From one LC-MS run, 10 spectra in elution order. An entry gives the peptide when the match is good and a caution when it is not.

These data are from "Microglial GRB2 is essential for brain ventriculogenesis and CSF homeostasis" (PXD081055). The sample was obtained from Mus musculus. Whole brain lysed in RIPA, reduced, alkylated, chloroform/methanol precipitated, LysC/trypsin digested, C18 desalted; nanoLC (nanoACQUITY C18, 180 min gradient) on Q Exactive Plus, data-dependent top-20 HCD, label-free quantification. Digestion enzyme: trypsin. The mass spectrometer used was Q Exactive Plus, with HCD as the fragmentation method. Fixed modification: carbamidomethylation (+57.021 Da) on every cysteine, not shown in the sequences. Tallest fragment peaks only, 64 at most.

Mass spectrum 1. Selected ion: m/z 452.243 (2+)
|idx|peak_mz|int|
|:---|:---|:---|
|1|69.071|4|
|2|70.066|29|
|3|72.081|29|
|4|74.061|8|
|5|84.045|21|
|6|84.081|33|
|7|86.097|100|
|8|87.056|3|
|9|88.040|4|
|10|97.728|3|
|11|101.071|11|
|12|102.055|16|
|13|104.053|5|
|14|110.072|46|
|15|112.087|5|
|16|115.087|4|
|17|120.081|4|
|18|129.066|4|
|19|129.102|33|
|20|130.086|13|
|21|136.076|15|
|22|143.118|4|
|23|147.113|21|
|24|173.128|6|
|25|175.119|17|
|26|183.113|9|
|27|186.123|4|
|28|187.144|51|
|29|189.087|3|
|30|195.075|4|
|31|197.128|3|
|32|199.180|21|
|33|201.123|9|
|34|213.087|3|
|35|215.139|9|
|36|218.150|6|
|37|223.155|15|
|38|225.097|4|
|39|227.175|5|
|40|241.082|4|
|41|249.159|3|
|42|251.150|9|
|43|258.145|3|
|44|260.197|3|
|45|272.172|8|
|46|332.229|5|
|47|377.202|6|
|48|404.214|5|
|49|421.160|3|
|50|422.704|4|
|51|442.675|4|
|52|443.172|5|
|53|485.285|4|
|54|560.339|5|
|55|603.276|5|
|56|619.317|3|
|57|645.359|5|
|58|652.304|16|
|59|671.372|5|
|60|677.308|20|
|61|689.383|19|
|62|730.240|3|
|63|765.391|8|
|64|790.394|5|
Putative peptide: LSEGLEGAK (0.99)
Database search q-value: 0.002
Neutral mass: 902.471 Da
Order not shown by the fragments: E3-L5, E6-G7
Peaks accounted for:
imm. E-H2O 84.045
imm. K-NH3 84.081
imm. L/I 86.097
imm. E 102.055
y1-H2O 129.102
y1-NH3 130.086
y1 147.113
a2 173.128
b2-H2O 183.113
b2 201.123
y2 218.150
y3-NH3 258.145
y4 404.214
y8 790.394

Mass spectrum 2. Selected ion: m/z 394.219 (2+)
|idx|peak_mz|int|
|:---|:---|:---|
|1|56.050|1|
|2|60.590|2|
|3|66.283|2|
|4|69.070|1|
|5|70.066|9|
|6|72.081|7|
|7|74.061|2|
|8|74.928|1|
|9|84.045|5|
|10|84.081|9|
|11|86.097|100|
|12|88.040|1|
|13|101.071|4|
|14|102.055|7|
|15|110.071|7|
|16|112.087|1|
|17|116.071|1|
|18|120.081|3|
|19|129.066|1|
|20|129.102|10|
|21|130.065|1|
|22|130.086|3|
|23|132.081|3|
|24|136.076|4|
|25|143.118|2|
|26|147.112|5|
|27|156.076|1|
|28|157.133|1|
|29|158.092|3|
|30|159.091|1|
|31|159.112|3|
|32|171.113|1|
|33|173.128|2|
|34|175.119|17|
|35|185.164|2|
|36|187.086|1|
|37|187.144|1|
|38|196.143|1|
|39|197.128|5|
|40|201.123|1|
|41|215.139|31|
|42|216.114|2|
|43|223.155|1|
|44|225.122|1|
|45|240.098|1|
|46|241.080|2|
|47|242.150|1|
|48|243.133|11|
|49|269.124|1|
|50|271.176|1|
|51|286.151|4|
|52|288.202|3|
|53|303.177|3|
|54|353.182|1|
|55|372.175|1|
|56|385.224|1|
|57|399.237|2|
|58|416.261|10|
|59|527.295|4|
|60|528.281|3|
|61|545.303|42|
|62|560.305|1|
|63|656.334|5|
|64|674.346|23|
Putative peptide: LEAEGLR (0.35)
Neutral mass: 786.423 Da
Peaks accounted for:
imm. E-H2O 84.045
imm. L/I 86.097
imm. E 102.055
imm. R-NH3 112.087
int. GL-CO 143.118
y1-NH3 158.092
int. GL 171.113
y1 175.119
a2 215.139
b2-H2O 225.122
b2 243.133
y2-NH3 271.176
y2 288.202
y5-H2O 527.295
y5-NH3 528.281
y5 545.303
y6-H2O 656.334
y6 674.346

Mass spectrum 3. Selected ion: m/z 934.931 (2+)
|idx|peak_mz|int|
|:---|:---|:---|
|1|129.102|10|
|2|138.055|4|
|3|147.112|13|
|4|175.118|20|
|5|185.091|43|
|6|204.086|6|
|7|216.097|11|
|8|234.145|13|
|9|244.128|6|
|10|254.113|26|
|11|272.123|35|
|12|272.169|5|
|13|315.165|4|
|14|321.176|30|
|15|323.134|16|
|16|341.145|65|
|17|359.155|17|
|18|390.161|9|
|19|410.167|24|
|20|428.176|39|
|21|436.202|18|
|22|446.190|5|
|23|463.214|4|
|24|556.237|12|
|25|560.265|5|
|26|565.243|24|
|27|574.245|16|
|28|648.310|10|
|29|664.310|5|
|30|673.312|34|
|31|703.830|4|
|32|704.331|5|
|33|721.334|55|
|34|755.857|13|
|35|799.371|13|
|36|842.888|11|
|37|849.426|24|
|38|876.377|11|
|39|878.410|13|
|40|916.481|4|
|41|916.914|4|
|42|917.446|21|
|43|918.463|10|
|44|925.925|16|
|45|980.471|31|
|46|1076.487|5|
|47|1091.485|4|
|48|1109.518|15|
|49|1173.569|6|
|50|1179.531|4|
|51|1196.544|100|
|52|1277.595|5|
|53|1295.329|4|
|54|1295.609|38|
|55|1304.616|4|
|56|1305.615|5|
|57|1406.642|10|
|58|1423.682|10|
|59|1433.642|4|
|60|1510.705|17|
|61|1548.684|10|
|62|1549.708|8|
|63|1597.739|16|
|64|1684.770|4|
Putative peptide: (+42.01)-AASSSQVSEMKGVEDSSK (0.99)
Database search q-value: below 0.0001
Neutral mass: 1867.847 Da
Order not shown by the fragments: none
Peaks accounted for:
y1-H2O 129.102
y1 147.112
b2 185.091
int. SQ 216.097
y2 234.145
a3 244.128
b3-H2O 254.113
b3 272.123
int. SQV 315.165
y3 321.176
b4-H2O 341.145
b4 359.155
int. SSSQ 390.161
b5-H2O 428.176
y4 436.202
b5 446.190
b6-H2O 556.237
y5 565.243
b6 574.245
y12++ 648.310
y6 664.310
b7 673.312
y13-NH3++ 703.830
y13-NH3++ 13C 704.331
y7 721.334
y14++ 755.857
y15++ 799.371
y16++ 842.888
y8 849.426
y17++ 878.410
precursor-H2O++ 925.925
y9 980.471
y10 1109.518
y11-NH3 1179.531
y11 1196.544
y12-H2O 1277.595
y12 1295.609
b13 1304.616
b13 13C 1305.615
y13-NH3 1406.642
y13 1423.682
b14 1433.642
y14 1510.705
b15 1548.684
y15 1597.739
y16 1684.770

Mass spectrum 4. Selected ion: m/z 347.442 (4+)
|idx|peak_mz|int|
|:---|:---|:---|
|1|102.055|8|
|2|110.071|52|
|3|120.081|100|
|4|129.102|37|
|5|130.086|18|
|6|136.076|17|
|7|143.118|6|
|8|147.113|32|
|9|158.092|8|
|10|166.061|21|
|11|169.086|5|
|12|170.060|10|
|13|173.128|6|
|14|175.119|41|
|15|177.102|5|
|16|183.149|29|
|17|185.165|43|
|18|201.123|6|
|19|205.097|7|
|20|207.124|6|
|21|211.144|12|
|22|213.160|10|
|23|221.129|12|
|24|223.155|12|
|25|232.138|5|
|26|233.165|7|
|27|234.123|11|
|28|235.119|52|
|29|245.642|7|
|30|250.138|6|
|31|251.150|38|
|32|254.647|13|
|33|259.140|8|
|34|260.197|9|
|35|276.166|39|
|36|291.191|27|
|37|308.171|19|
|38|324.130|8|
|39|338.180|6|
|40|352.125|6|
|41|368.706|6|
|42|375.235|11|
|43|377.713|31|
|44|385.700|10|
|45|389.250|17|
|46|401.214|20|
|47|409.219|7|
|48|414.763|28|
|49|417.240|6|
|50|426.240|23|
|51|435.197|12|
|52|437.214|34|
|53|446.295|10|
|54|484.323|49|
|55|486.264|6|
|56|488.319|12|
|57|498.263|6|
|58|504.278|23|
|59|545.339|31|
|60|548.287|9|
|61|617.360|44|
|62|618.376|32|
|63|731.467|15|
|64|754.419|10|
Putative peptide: LHGEVPHIEVTR (0.99)
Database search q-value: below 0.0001
Neutral mass: 1385.739 Da
Order not shown by the fragments: L1-H2
Peaks accounted for:
imm. E 102.055
imm. H 110.071
y1-NH3 158.092
y1 175.119
a2 223.155
b2 251.150
y2-NH3 259.140
y2 276.166
b3 308.171
int. HGE 324.130
b9+++ 338.180
y6-H2O++ 368.706
y3 375.235
y6++ 377.713
b7++ 385.700
a4 409.219
y7++ 426.240
b4 437.214
y4-H2O 486.264
y4 504.278
y5 617.360
y6 754.419

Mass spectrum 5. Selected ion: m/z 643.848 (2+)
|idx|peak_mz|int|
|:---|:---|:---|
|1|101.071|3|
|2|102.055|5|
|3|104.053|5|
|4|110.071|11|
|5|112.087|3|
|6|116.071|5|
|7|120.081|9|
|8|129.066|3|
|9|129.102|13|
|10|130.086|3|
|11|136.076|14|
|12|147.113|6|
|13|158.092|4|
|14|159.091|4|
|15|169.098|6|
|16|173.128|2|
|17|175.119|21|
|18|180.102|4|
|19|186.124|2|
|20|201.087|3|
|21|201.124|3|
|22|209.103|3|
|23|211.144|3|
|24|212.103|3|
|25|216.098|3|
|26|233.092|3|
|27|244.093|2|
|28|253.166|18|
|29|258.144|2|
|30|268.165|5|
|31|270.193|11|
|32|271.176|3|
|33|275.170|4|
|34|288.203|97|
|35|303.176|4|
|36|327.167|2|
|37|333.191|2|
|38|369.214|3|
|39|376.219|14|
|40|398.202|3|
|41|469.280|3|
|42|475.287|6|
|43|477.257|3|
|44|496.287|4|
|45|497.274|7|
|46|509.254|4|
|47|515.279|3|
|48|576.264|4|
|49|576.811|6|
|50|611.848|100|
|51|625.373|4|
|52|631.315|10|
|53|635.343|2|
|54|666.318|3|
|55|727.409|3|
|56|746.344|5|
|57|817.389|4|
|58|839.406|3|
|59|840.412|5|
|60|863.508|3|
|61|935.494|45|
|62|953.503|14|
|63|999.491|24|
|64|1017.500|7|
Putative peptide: LRPEM(+15.99)LQDLR (0.90)
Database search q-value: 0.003
Neutral mass: 1285.681 Da
Order not shown by the fragments: L1-R2, P3-E4, M5-D8
Peaks accounted for:
imm. Q 101.071
imm. E 102.055
imm. M 104.053
imm. R-NH3 112.087
y1-NH3 158.092
y1 175.119
b2-NH3 253.166
b2 270.193
y2-NH3 271.176
y2 288.203
y8-CH4SO++ 477.257
b4 496.287
y8++ 509.254
precursor-CH4SO++ 611.848
y6-CH4SO 727.409
b8-CH4SO 935.494
y8-CH4SO 953.503
b8 999.491
y8 1017.500

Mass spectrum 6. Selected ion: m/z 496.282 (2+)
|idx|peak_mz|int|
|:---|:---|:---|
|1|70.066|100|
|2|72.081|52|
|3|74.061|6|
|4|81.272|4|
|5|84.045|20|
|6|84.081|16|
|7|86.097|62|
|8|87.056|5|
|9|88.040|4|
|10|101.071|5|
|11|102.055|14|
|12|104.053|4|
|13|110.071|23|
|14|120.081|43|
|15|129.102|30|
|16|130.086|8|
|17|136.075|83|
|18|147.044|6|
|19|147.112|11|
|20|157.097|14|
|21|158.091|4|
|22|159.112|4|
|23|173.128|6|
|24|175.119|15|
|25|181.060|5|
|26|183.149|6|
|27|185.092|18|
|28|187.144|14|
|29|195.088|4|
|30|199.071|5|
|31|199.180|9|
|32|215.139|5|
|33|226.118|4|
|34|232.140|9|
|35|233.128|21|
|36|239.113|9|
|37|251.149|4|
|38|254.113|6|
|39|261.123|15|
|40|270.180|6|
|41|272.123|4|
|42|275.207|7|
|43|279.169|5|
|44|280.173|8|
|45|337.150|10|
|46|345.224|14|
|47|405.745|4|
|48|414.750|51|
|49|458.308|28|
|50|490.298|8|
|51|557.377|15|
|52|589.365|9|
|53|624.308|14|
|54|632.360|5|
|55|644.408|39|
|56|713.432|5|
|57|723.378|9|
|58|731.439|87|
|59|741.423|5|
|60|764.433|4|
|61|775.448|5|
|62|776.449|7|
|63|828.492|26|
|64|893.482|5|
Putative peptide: YPSSVLLGR (0.99)
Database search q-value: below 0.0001
Neutral mass: 990.549 Da
Order not shown by the fragments: none
Peaks accounted for:
imm. P 70.066
imm. V 72.081
imm. L/I 86.097
imm. Y 136.075
int. PS-CO 157.097
y1-NH3 158.091
y1 175.119
int. PS 185.092
y2 232.140
a2 233.128
int. PSS-H2O 254.113
b2 261.123
int. PSS 272.123
y3 345.224
y8-H2O++ 405.745
y8++ 414.750
y4 458.308
y5 557.377
y6 644.408
y7-H2O 713.432
y7 731.439
y8 828.492

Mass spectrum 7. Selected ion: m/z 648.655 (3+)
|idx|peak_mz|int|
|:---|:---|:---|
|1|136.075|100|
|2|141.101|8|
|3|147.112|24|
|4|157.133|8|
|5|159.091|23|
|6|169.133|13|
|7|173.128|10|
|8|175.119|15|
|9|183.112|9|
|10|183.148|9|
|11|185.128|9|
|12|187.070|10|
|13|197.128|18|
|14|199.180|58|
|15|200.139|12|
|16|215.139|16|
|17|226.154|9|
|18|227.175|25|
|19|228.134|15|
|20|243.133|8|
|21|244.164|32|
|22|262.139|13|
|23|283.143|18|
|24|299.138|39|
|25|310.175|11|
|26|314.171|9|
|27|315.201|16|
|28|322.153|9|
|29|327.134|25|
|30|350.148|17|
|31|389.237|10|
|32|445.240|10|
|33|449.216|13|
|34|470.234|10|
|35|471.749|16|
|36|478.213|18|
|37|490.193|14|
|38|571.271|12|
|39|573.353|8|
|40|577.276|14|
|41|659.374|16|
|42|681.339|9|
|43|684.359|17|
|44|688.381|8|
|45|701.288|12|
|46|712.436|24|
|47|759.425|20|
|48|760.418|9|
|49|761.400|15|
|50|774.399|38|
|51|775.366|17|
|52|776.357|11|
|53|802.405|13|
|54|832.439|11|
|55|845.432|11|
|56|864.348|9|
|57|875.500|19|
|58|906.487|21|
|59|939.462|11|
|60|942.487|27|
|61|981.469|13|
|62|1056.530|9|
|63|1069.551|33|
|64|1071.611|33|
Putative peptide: YYYWVINPADSSGIAPK (0.99)
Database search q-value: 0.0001
Neutral mass: 1942.943 Da
Order not shown by the fragments: W4-I6, S11-I14
Peaks accounted for:
imm. Y 136.075
y1 147.112
imm. W 159.091
y2-H2O 226.154
y2 244.164
a2 299.138
y3 315.201
b2 327.134
int. YWV 449.216
y10++ 471.749
b3 490.193
y7 659.374
y8 774.399
y9 845.432
y10 942.487
y11 1056.530

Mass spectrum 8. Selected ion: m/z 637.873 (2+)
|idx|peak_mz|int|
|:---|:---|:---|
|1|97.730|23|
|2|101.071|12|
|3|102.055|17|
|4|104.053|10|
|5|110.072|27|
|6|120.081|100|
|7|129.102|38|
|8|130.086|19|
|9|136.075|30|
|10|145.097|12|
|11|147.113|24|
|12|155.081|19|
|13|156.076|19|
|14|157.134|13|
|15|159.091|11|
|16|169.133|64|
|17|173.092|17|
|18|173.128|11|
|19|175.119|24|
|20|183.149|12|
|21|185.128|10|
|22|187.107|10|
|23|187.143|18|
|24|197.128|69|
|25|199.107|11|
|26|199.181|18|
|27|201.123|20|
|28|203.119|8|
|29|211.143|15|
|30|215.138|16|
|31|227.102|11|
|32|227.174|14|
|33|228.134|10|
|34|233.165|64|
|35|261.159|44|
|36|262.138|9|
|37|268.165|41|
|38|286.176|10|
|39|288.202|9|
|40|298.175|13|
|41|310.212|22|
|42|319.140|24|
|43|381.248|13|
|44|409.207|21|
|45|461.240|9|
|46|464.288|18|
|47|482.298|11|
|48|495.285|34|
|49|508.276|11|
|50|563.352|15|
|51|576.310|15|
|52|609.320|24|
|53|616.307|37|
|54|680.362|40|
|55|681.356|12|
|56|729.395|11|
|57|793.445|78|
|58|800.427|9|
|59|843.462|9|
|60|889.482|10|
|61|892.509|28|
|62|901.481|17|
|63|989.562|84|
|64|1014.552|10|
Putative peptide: ATLPVIATVFDK (0.99)
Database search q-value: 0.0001
Neutral mass: 1273.731 Da
Order not shown by the fragments: A1-T2
Peaks accounted for:
imm. F 120.081
y1-H2O 129.102
y1-NH3 130.086
a2 145.097
y1 147.113
b2-H2O 155.081
int. IA-CO 157.134
int. PV-CO 169.133
b2 173.092
int. TV-CO 173.128
int. LP-CO 183.149
int. IA 185.128
int. TL-CO 187.143
int. PV 197.128
int. TV 201.123
int. LP 211.143
int. TL 215.138
y2 262.138
b3-H2O 268.165
b3 286.176
int. LPV 310.212
int. PVIA 381.248
y3 409.207
b5-H2O 464.288
b5 482.298
y9++ 495.285
y4 508.276
y5 609.320
y6 680.362
y7 793.445
y8 892.509
y9 989.562

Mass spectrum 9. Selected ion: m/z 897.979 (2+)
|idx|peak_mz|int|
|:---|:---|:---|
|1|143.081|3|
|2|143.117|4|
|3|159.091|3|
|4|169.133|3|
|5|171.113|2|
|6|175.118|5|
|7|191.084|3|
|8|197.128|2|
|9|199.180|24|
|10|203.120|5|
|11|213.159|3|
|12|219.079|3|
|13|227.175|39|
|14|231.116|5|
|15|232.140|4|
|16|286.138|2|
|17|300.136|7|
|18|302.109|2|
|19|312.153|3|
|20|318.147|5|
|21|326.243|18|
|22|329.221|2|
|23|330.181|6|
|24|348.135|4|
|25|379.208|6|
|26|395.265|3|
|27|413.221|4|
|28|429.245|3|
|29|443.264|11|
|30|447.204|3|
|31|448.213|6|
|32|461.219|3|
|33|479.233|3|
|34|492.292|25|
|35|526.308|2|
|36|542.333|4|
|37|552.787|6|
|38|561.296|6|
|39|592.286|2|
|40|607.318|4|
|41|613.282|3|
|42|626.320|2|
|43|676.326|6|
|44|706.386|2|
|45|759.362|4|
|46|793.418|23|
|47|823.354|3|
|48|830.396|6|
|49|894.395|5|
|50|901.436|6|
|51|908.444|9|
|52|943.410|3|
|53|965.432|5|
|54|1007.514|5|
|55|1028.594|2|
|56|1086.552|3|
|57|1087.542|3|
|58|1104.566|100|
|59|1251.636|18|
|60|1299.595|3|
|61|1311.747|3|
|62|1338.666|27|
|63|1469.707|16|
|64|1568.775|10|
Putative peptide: IIVMSFPVDSVDIGFR (0.99)
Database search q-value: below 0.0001
Neutral mass: 1793.943 Da
Order not shown by the fragments: G14-F15
Peaks accounted for:
int. IG-CO 143.117
int. PV-CO 169.133
int. IG 171.113
y1 175.118
int. MS-CO 191.084
int. PV 197.128
a2 199.180
int. VM-CO 203.120
int. IV 213.159
int. MS 219.079
b2 227.175
int. VM 231.116
int. DIG 286.138
int. VMS-H2O 300.136
int. PVD 312.153
int. VMS 318.147
b3 326.243
y3 379.208
y4 492.292
b5-H2O 526.308
y10++ 552.787
y5 607.318
int. PVDSVD 613.282
y11++ 626.320
y6 706.386
y7 793.418
y8 908.444
y9 1007.514
y10-H2O 1086.552
y10-NH3 1087.542
y10 1104.566
y11 1251.636
y12 1338.666
y13 1469.707
y14 1568.775

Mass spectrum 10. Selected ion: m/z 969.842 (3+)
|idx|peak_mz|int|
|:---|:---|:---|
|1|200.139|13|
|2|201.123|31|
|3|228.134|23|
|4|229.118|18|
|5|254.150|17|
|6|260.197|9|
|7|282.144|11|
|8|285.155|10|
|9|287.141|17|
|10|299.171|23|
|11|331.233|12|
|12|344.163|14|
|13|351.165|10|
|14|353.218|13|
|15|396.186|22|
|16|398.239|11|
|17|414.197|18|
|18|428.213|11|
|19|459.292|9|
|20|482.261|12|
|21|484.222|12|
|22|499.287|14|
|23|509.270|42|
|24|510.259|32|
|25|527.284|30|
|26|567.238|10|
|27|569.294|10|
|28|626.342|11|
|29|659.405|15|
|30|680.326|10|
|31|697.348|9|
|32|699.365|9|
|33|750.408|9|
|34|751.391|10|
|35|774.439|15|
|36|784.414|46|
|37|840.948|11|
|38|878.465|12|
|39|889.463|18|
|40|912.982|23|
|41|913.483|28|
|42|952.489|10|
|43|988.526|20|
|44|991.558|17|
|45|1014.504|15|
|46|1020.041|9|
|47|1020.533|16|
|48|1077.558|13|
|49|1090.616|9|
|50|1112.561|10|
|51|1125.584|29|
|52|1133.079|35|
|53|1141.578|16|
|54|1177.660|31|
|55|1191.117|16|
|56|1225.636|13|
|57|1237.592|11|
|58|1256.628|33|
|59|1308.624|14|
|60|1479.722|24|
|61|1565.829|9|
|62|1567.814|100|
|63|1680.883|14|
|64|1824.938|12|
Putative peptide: EVANLVQDTLGSLPTIMHVDDSLQAIK (0.99)
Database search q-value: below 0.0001
Neutral mass: 2906.504 Da
Order not shown by the fragments: E1-V2, A3-N4, T9-L10, G11-S12, P14-I16, S22-L23, I26-K27
Peaks accounted for:
int. NL-CO 200.139
a2 201.123
int. NL 228.134
b2 229.118
y2 260.197
b3-H2O 282.144
int. VAN 285.155
int. ANL 299.171
y3 331.233
b4-H2O 396.186
int. VANL 398.239
b4 414.197
y4 459.292
a5 499.287
b5-H2O 509.270
b5-NH3 510.259
b5 527.284
b6 626.342
y6 659.405
y7 774.439
y14++ 784.414
y15++ 840.948
y8 889.463
y17++ 912.982
y17++ 13C 913.483
b9-H2O 952.489
y9 988.526
y19++ 1020.041
y20++ 1077.558
y10 1125.584
y21-NH3++ 1133.079
y21++ 1141.578
y22++ 1191.117
y11 1256.628
y14 1567.814
y15 1680.883
y17 1824.938